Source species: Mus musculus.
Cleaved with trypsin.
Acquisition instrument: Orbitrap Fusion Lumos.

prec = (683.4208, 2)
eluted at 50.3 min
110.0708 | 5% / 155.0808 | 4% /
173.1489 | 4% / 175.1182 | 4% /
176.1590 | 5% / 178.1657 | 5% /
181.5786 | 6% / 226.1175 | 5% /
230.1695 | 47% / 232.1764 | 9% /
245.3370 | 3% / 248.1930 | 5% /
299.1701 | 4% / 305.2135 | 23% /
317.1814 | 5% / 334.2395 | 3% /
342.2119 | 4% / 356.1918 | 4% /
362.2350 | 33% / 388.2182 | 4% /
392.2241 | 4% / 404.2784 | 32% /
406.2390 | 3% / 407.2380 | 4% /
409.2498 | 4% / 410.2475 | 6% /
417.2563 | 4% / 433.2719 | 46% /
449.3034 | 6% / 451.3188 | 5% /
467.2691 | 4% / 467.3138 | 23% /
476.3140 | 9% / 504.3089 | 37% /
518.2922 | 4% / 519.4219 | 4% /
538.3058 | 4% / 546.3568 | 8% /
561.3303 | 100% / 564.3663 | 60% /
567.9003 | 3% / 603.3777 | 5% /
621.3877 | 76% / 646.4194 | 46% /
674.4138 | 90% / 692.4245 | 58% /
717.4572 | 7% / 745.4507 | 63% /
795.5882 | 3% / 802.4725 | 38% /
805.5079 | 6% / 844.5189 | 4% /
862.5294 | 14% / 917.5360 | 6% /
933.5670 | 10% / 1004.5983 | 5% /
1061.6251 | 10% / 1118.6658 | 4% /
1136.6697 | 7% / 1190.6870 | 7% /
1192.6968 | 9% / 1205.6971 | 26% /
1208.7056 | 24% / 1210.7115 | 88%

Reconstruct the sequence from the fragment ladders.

For the precursor at m/z 683.4208 in charge state 2+, the neutral mass is 1364.827 Da.

y ladder as read from the C-terminus, with water plus a proton (19.018) as the base:
y1 451.3188: +432.3010 = K(+304.21)
y2 564.3663: +113.0475 = P(+15.99)
y3 621.3877: +57.0214 = G
y4 692.4245: +71.0368 = A
y5 805.5079: +113.0834 = L/I
y6 862.5294: +57.0215 = G
y7 933.5670: +71.0376 = A
y8 1004.5983: +71.0313 = A
Gap between the last y ion and the whole peptide (MH+): 361.24 = G with the terminal +304.21

b-ion ladder, read starting at the N-terminus, from a single proton (1.007):
b1 362.2350: +361.2277 = G with the terminal +304.21
b2 433.2719: +71.0369 = A
b3 504.3089: +71.0370 = A
b4 561.3303: +57.0214 = G
b5 674.4138: +113.0835 = L/I
b6 745.4507: +71.0369 = A
b7 802.4725: +57.0218 = G
Final b -> MH+ less water: 545.35 = a stretch that the mass alone does not identify

With a calculated mass of 1364.827 Da, (+304.21)-GAAGIAGP(+15.99)K(+304.21) is the matched peptide. The steps do not tell L from I, so the letters chosen there are not shown by the ladders.

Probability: 90%
Fragment annotation: int. GIAG at 299.1701, whole tag at 305.2135, a1+ at 334.2395, b1+ at 362.2350, b2+ at 433.2719, y1+ at 451.3188, a3+ at 476.3140, b3+ at 504.3089, y2-H2O+ at 546.3568, b4+ at 561.3303, y2+ at 564.3663, y3-H2O+ at 603.3777, y3+ at 621.3877, a5+ at 646.4194, b5+ at 674.4138, y4+ at 692.4245, a6+ at 717.4572, b6+ at 745.4507, b7+ at 802.4725, y5+ at 805.5079, y6+ at 862.5294, y7+ at 933.5670, y8+ at 1004.5983